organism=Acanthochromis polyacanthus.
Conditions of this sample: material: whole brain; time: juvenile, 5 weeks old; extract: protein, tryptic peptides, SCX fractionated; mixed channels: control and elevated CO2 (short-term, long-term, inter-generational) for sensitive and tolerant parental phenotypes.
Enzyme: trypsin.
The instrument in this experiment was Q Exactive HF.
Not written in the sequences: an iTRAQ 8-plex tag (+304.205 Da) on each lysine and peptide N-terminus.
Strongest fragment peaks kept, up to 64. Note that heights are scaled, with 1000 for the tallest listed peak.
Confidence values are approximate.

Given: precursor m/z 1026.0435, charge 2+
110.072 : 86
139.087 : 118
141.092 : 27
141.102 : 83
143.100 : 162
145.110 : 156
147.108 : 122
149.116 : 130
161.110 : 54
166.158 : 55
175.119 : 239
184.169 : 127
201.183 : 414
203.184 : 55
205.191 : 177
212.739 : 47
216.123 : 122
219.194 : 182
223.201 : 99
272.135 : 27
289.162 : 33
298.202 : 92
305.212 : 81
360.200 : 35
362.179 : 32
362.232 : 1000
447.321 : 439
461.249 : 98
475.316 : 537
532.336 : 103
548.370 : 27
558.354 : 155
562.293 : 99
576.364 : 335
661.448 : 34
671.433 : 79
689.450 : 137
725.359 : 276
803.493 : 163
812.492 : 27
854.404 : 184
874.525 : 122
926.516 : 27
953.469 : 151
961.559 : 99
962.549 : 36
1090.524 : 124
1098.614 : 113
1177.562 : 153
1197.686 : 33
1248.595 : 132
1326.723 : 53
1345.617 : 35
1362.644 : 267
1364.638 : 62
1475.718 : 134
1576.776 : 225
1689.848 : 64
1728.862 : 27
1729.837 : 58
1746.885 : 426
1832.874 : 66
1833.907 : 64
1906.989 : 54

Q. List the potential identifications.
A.
* GITINASHVEYTTANR (confidence 0.99)

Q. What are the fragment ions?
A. y1 at 175.12, y2 at 289.16, y3 at 360.20, y4 at 461.25, y5 at 562.29, y6 at 725.36, y7 at 854.40, y8 at 953.47, y9 at 1090.52, y10 at 1177.56, y11 at 1248.60, y12 at 1362.64, y13 at 1475.72, y14 at 1576.78, y15 at 1689.85, b1 at 362.23, b2 at 475.32, b3 at 576.36, b4 at 689.45, b5 at 803.49, b6 at 874.53, b7 at 961.56, b8 at 1098.61, b9 at 1197.69, b10 at 1326.72, y2-NH3 at 272.14, y12-NH3 at 1345.62, b3-H2O at 558.35, b4-H2O at 671.43, a2 at 447.32, a3 at 548.37, immonium H at 110.07, whole tag at 305.21